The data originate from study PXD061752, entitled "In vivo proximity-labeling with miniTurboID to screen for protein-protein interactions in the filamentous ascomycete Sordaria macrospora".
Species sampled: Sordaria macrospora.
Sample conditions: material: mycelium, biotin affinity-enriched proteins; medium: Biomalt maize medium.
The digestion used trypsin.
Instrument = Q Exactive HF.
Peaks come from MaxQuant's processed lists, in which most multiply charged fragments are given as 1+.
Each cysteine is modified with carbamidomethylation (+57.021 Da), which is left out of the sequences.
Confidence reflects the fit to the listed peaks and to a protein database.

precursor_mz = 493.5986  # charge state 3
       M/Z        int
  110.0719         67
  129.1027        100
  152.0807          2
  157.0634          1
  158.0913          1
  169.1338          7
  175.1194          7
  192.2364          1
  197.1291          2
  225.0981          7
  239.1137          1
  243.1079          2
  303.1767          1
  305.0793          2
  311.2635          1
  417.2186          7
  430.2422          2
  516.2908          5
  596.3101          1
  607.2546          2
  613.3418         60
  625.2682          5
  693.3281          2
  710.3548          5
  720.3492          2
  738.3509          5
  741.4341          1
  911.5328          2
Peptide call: HSNQTGLKPVNQR
Confidence: 99%
Formula: C61H103N23O20; Calculated mass: 1477.7750 Da; Explained intensity: 63%; Protein's organism: Sordaria macrospora; Residues whose order the peaks leave open: H1-S2, N3-T5
Identified fragments: Imm-H at 110.0719; y1-NH3+ at 158.0913; internal PV-CO at 169.1338; y1+ at 175.1194; internal PV at 197.1291; b2+ at 225.0981; internal NQ at 243.1079; y2+ at 303.1767; y3+ at 417.2186; y4+ at 516.2908; y5-NH3+ at 596.3101; b6-H2O+ at 607.2546; y5+ at 613.3418; b6+ at 625.2682; a7+ at 710.3548; b7-H2O+ at 720.3492; b7+ at 738.3509; y6+ at 741.4341; y8+ at 911.5328